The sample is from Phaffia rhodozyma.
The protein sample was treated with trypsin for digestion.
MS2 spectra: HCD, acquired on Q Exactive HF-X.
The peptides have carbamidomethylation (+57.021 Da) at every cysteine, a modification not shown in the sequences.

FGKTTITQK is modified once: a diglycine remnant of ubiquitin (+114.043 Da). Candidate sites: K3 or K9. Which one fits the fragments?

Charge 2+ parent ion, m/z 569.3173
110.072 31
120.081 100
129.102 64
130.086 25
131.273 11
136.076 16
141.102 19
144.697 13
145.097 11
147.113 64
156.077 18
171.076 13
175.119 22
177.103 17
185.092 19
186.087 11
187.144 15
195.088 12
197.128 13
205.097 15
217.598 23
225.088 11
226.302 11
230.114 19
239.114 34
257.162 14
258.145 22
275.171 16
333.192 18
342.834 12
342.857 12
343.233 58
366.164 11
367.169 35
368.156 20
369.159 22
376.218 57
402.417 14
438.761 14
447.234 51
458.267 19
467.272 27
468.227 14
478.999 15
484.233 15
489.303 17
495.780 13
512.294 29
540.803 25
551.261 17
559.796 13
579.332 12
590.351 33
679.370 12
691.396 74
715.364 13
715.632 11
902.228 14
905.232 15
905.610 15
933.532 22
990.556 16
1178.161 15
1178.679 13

Judged by y1 at 147.113, y3 at 376.218 and y6 at 691.396, the fit is to K3 and not to K9. It is on K3, making the peptide FGK[GG]TTITQK.

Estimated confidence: secure
Marked peaks:
120.081  imm(F)
691.396  y6
147.113  y1
129.102  y1-H2O
376.218  y3
447.234  b3
590.351  y5
467.272  y7^2
130.086  y1-NH3
258.145  y2-NH3
933.532  y7
230.114  internal TQ
458.267  y7-H2O^2
177.103  a2
489.303  y4
275.171  y2
990.556  y8
205.097  b2
257.162  y2-H2O
495.780  y8^2